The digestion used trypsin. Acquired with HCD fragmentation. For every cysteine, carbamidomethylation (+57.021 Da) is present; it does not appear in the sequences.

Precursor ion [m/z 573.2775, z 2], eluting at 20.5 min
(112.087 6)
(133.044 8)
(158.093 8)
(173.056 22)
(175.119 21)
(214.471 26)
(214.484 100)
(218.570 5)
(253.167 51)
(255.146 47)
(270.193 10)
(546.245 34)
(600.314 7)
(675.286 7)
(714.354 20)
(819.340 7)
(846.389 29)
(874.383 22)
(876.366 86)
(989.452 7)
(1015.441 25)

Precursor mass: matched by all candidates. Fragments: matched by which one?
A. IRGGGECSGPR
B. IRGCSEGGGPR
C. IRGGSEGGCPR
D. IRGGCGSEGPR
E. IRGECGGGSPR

Best fit: C

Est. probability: 99%
Peak annotations:
| m/z | ion |
|---|---|
| 876.366 | y9 |
| 253.167 | b2-NH3 |
| 255.146 | y2-NH3 |
| 546.245 | y5 |
| 846.389 | a9 |
| 1015.441 | y10-NH3 |
| 874.383 | b9 |
| 175.119 | y1 |
| 714.354 | b8 |
| 270.193 | b2 |
| 133.044 | imm. C(cam) |
| 158.093 | y1-NH3 |
| 675.286 | y6 |
| 819.340 | y8 |
| 600.314 | b6 |
| 112.087 | imm. R-NH3 |